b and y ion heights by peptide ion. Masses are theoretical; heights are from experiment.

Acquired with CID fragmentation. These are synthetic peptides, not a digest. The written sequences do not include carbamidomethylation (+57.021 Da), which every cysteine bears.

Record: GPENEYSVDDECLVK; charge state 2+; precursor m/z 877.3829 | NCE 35
246.18  5 <y2>
284.12  32 <b3>
359.27  26 <y3>
398.17  42 <b4>
489.23  2 <y8 2+>
519.30  121 <y4>
527.21  118 <b5>
614.28  3 <y10 2+>
648.34  183 <y5>
690.27  145 <b6>
763.37  248 <y6>
777.30  60 <b7>
800.35  5 <y13 2+>
848.87  41 <y14 2+>
878.39  6 <y7>
977.46  351 <y8>
991.40  78 <b9>
1064.49  999 <y9>
1106.43  71 <b10>
1227.56  746 <y10>
1235.47  24 <b11>
1356.60  126 <y11>
1395.50  17 <b12>
1470.64  129 <y12>
1508.58  30 <b13>
1599.68  22 <y13>
1607.65  88 <b14>

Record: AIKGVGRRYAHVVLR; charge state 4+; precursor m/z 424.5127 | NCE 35
144.61  1 <y2 2+>
157.12  999 <b3 2+>
175.12  223 <y1>
185.13  286 <b2>
194.14  11 <y3 2+>
228.15  28 <b7 3+>
232.15  5 <y6 3+>
235.16  19 <b5 2+>
243.67  142 <y4 2+>
280.18  29 <b8 3+>
286.50  13 <y7 3+>
288.20  295 <y2>
312.20  50 <y5 2+>
313.22  27 <b3>
334.54  39 <b9 3+>
338.54  47 <y8 3+>
358.22  92 <b10 3+>
370.24  113 <b4>
387.27  823 <y3>
390.57  57 <y9 3+>
403.90  566 <b11 3+>
409.58  203 <y10 3+>
419.77  1 <b8 2+>
429.25  27 <y7 2+>
436.93  336 <b12 3+>
469.31  17 <b5>
469.95  173 <b13 3+>
486.34  229 <y4>
507.64  250 <b14 3+>
526.33  161 <b6>
536.82  259 <b10 2+>
585.35  26 <y9 2+>
605.35  706 <b11 2+>
623.40  53 <y5>
654.89  274 <b12 2+>
663.40  20 <y11 2+>
682.44  3 <b7>
691.91  34 <y12 2+>
694.44  28 <y6>
704.42  124 <b13 2+>
760.96  1 <b14 2+>
838.54  2 <b8>
857.50  28 <y7>
1001.60  2 <b9>

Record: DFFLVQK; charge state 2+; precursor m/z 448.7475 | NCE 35
147.11  24 <y1>
263.10  363 <b2>
275.17  38 <y2>
317.70  11 <y5 2+>
374.24  110 <y3>
391.23  12 <y6 2+>
410.17  108 <b3>
487.32  171 <y4>
523.26  73 <b4>
622.32  57 <b5>
634.39  999 <y5>
750.38  51 <b6>
781.46  1 <y6>

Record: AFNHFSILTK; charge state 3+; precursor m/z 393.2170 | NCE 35
147.11  6 <y1>
181.13  10 <y3 2+>
219.11  74 <b2>
235.61  11 <b4 2+>
237.67  13 <y4 2+>
248.16  18 <y2>
281.18  1 <y5 2+>
309.15  7 <b5 2+>
333.16  1 <b3>
352.66  19 <b6 2+>
354.72  15 <y6 2+>
361.24  105 <y3>
409.20  14 <b7 2+>
423.25  26 <y7 2+>
465.75  7 <b8 2+>
470.21  11 <b4>
474.33  44 <y4>
480.27  999 <y8 2+>
516.27  5 <b9 2+>
553.80  370 <y9 2+>
561.36  31 <y5>
617.28  3 <b5>
704.32  22 <b6>
708.43  21 <y6>
817.40  8 <b7>
845.49  2 <y7>
930.48  1 <b8>
959.53  1 <y8>

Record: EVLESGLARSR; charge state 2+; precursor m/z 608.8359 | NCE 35
175.12  26 <y1>
229.12  121 <b2>
262.15  116 <y2>
301.69  17 <y5 2+>
330.20  90 <y6 2+>
342.20  52 <b3>
373.72  999 <y7 2+>
418.25  29 <y3>
438.24  86 <y8 2+>
471.24  37 <b4>
478.26  26 <b9 2+>
489.29  71 <y4>
494.78  346 <y9 2+>
544.31  982 <y10 2+>
558.28  10 <b5>
602.37  28 <y5>
615.30  10 <b6>
659.39  95 <y6>
728.38  40 <b7>
746.43  200 <y7>
799.42  8 <b8>
875.47  92 <y8>
955.52  100 <b9>
988.55  57 <y9>
1042.55  132 <b10>
1087.62  6 <y10>

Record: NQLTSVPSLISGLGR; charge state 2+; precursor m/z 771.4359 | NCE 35
232.14  6 <y2>
243.11  36 <b2>
345.22  3 <y3>
356.19  57 <b3>
358.23  1 <y7 2+>
402.25  15 <y4>
450.27  1 <y9 2+>
457.24  51 <b4>
489.28  71 <y5>
543.32  1 <y11 2+>
544.27  9 <b5>
593.84  1 <y12 2+>
602.36  38 <y6>
643.34  134 <b6>
650.39  9 <y13 2+>
714.41  4 <y14 2+>
715.45  8 <y7>
740.39  12 <b7>
802.48  13 <y8>
827.43  1 <b8>
899.53  999 <y9>
940.51  11 <b9>
998.60  91 <y10>
1053.59  27 <b10>
1085.63  150 <y11>
1140.63  11 <b11>
1186.68  156 <y12>
1197.65  6 <b12>
1299.76  77 <y13>
1310.73  20 <b13>
1367.75  3 <b14>

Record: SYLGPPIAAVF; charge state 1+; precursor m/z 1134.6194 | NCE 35
336.19  1 <y3>
364.19  2 <b3>
407.23  2 <y4>
421.21  3 <b4>
518.26  5 <b5>
520.31  6 <y5>
615.31  15 <b6>
617.37  27 <y6>
714.42  507 <y7>
728.40  170 <b7>
771.44  224 <y8>
799.43  257 <b8>
870.47  337 <b9>
884.52  178 <y9>
969.54  999 <b10>
1047.59  7 <y10>

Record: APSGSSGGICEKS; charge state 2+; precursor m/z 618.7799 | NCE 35
234.14  47 <y2>
256.13  26 <b3>
313.15  34 <b4>
347.17  4 <y6 2+>
363.19  37 <y3>
400.18  64 <b5>
419.19  14 <y8 2+>
462.71  9 <y9 2+>
487.21  20 <b6>
491.22  5 <y10 2+>
523.22  197 <y4>
534.73  32 <y11 2+>
544.24  13 <b7>
566.26  79 <b12 2+>
583.26  999 <y12 2+>
601.26  127 <b8>
636.30  23 <y5>
693.32  59 <y6>
714.34  170 <b9>
750.35  158 <y7>
837.38  204 <y8>
874.37  105 <b10>
924.41  134 <y9>
981.43  159 <y10>
1003.41  289 <b11>
1068.46  295 <y11>
1131.51  12 <b12>
1165.52  7 <y12>

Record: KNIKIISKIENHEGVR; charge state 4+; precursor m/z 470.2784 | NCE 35
166.11  3 <y3 2+>
175.12  71 <y1>
199.81  45 <b5 3+>
230.63  16 <y4 2+>
243.15  35 <b2>
274.19  14 <y2>
299.16  133 <y5 2+>
299.21  133 <b5 2+>
309.21  17 <b8 3+>
318.50  11 <y8 3+>
331.21  284 <y3>
355.75  272 <b6 2+>
356.18  272 <y6 2+>
356.23  272 <b3>
361.20  34 <y9 3+>
390.21  109 <y10 3+>
399.27  37 <b7 2+>
420.70  51 <y7 2+>
427.90  113 <y11 3+>
460.25  518 <y4>
463.31  168 <b8 2+>
473.62  28 <b12 3+>
477.24  68 <y8 2+>
508.29  155 <y13 3+>
516.64  207 <b13 3+>
541.29  127 <y9 2+>
545.99  200 <y14 3+>
568.66  287 <b15 3+>
584.00  999 <y15 3+>
584.38  999 <b10 2+>
584.81  626 <y10 2+>
597.31  159 <y5>
597.41  159 <b5>
641.35  300 <y11 2+>
641.40  300 <b11 2+>
697.89  180 <y12 2+>
710.49  66 <b6>
711.35  56 <y6>
761.94  117 <y13 2+>
774.45  1 <b13 2+>
797.52  31 <b7>
818.48  2 <y14 2+>
840.40  20 <y7>
852.49  3 <b15 2+>
925.62  2 <b8>
953.48  11 <y8>
1168.61  2 <y10>

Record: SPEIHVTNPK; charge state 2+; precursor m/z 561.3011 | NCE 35
185.09  58 <b2>
244.17  185 <y2>
314.13  285 <b3>
332.18  1 <b6 2+>
348.20  127 <y6 2+>
358.21  120 <y3>
404.74  126 <y7 2+>
427.22  148 <b4>
439.72  7 <b8 2+>
459.26  307 <y4>
469.26  248 <y8 2+>
488.25  10 <b9 2+>
517.79  371 <y9 2+>
564.28  18 <b5>
663.35  188 <b6>
695.38  999 <y6>
764.39  97 <b7>
808.47  379 <y7>
878.44  192 <b8>
937.51  148 <y8>
975.49  12 <b9>
1034.56  4 <y9>

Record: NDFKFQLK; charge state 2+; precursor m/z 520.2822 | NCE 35
147.11  6 <y1>
230.08  118 <b2>
260.20  80 <y2>
268.17  1 <y4 2+>
326.66  2 <b5 2+>
332.21  26 <y5 2+>
377.15  193 <b3>
388.26  54 <y3>
390.69  9 <b6 2+>
405.75  999 <y6 2+>
447.23  4 <b7 2+>
463.26  276 <y7 2+>
505.24  14 <b4>
535.32  534 <y4>
652.31  34 <b5>
663.42  322 <y5>
780.37  65 <b6>
810.49  356 <y6>
893.45  111 <b7>
925.51  20 <y7>

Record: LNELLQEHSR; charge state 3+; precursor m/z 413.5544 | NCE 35
175.12  9 <y1>
200.11  31 <y3 2+>
228.13  253 <b2>
262.15  23 <y2>
264.63  13 <y4 2+>
328.66  103 <y5 2+>
357.18  95 <b3>
385.20  999 <y6 2+>
399.21  52 <y3>
441.74  5 <y7 2+>
470.26  39 <b4>
489.26  19 <b8 2+>
528.25  53 <y4>
532.77  2 <b9 2+>
563.29  660 <y9 2+>
583.34  14 <b5>
656.31  37 <y5>
711.40  3 <b6>
769.40  15 <y6>
840.45  1 <b7>
882.48  4 <y7>

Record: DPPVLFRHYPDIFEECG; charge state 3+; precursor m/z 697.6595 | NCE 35
213.09  11 <b2>
236.07  58 <y2>
310.14  2 <b3>
365.11  20 <y3>
409.21  3 <b4>
413.23  1 <b7 2+>
481.76  5 <b8 2+>
494.16  9 <y4>
563.30  7 <b9 2+>
611.82  10 <b10 2+>
641.22  28 <y5>
669.34  29 <b11 2+>
669.36  29 <b6>
711.81  1 <y11 2+>
725.88  77 <b12 2+>
754.31  6 <y6>
785.34  7 <y12 2+>
799.41  140 <b13 2+>
825.46  2 <b7>
841.89  6 <y13 2+>
863.93  315 <b14 2+>
869.33  1 <y7>
891.42  12 <y14 2+>
928.45  999 <b15 2+>
939.95  290 <y15 2+>
962.52  2 <b8>
966.39  6 <y8>
988.47  3 <y16 2+>
1008.47  33 <b16 2+>
1125.58  3 <b9>
1129.45  1 <y9>
1266.51  1 <y10>
1337.66  1 <b11>
1450.75  1 <b12>

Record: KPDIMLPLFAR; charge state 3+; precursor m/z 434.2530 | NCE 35
171.09  1 <b3 2+>
175.12  5 <y1>
197.12  7 <y3 2+>
226.15  3 <b2>
246.16  17 <y2>
293.16  13 <b5 2+>
302.18  999 <y5 2+>
341.18  4 <b3>
349.70  183 <b6 2+>
358.73  48 <y6 2+>
393.22  151 <y3>
398.23  161 <b7 2+>
424.25  3 <y7 2+>
454.77  115 <b8 2+>
480.79  1 <y8 2+>
506.31  60 <y4>
528.30  24 <b9 2+>
538.30  3 <y9 2+>
563.82  5 <b10 2+>
585.31  221 <b5>
603.36  317 <y5>
698.39  391 <b6>
716.45  5 <y6>
795.44  2 <b7>
908.53  5 <b8>